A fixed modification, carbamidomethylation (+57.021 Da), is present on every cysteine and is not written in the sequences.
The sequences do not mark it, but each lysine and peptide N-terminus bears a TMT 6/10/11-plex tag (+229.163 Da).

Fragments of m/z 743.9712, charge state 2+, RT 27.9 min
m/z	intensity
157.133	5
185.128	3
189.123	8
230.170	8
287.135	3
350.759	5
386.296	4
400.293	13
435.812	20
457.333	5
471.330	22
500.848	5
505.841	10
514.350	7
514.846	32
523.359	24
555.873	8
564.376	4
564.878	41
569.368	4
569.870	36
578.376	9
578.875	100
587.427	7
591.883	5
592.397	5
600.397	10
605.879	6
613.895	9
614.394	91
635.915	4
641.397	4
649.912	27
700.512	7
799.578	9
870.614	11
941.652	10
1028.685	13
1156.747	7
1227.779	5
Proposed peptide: KLVAASQAALG
Match probability: 99%
Modified residues: only the fixed ones
Chemical formula: C61[13C]8H121N15[15N]2O18
Precursor error: -0.4 ppm
Explained intensity: 70%
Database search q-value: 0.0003
Protein match: Albumin (ALB, P02768)
Residues: 598-608
Organism: Homo sapiens
Observed mass: 1485.928 Da
Termini: one end was not made by the enzyme
Fragment assignments:
157.133	int(AL-CO)
185.128	int(AL)
189.123	y2
230.170	intact tag
287.135	int(ASQ)
471.330	b5++
505.841	b6-H2O++
514.846	b6++
569.870	b7-H2O++
578.875	b7++
587.427	b1
605.879	b8-NH3++
614.394	b8++
641.397	b9-NH3++
649.912	b9++
700.512	b2
799.578	b3
870.614	b4
941.652	b5
1028.685	b6
1156.747	b7
1227.779	b8

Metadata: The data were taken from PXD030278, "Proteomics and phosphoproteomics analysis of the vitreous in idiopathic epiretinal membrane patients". Sample organism: Homo sapiens. Vitreous lysed with protease and phosphatase inhibitors, acetone-precipitated, trypsin-digested, TMT-labelled, high-pH RP fractionated into 9 fractions, IMAC phosphopeptide enrichment; nanoLC-MS/MS on Orbitrap Exploris 480 with FAIMS, DDA HCD. Recorded for this sample: material: vitreous humor. Enzyme: trypsin. Peptides were fragmented with HCD and the spectra were recorded on Orbitrap Exploris 480.